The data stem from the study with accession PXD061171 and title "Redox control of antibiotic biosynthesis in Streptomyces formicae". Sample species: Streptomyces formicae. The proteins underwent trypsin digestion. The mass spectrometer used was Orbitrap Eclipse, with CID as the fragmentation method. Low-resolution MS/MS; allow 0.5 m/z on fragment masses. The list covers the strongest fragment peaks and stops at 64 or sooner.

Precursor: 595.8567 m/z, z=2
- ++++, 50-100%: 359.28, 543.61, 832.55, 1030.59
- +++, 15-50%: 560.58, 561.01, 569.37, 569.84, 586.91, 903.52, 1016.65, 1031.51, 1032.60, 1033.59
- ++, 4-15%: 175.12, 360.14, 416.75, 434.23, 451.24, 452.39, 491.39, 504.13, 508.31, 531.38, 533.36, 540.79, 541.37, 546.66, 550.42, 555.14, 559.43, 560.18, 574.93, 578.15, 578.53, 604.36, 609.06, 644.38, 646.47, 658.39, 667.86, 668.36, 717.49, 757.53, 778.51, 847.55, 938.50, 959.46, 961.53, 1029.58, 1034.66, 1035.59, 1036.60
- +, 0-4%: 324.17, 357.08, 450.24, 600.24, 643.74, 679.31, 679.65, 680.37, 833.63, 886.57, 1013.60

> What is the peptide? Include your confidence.
(+304.21)-EVLADALR 0.99

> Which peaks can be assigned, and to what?
| m/z | ion |
|---|---|
| 175.12 | y1 |
| 359.28 | y3 |
| 658.39 | y6 |
| 757.53 | y7 |
| 434.23 | b1 |
| 533.36 | b2 |
| 646.47 | b3 |
| 717.49 | b4 |
| 832.55 | b5 |
| 903.52 | b6 |
| 1016.65 | b7 |
| 586.91 | prec-18(2+) |
| 360.14 | y3 M+1 |
| 833.63 | b5 M+1 |

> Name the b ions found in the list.
b1, b2, b3, b4, b5, b6 and b7.